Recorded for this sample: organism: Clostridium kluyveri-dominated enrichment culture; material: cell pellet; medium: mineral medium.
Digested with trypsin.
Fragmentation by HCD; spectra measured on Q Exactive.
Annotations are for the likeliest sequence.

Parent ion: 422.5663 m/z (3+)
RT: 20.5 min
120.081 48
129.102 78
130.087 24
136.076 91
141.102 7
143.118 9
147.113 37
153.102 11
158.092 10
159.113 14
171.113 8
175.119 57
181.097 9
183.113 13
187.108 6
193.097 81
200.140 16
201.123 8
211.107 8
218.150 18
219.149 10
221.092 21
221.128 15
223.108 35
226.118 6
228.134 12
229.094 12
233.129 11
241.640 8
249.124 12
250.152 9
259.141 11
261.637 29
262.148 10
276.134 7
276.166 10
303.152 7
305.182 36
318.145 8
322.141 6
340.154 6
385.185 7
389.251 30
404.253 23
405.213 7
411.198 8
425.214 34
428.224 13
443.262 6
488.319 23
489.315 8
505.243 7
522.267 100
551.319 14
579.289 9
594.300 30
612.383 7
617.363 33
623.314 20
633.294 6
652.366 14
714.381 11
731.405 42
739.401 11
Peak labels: F immonium (120.081), y1-H2O (129.102), y1-NH3 (130.087), y1 (147.113), b2-NH3 (183.113), b2 (200.140), y2-NH3 (201.123), y2 (218.150), y5++ (276.166), y3 (305.182), y4 (404.253), int FVSA (405.213), b4-NH3 (411.198), b4 (428.224), y5 (551.319), y6 (652.366), y7 (739.401)
Sequences that fit:
* AKNNVSTFVSAK	99%
Precursor error: -0.4 ppm; Matched intensity: 29%; Cleavages seen: 9 of 11; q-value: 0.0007; Measured neutral mass: 1264.677 Da; Order not shown by the fragments: A1-K2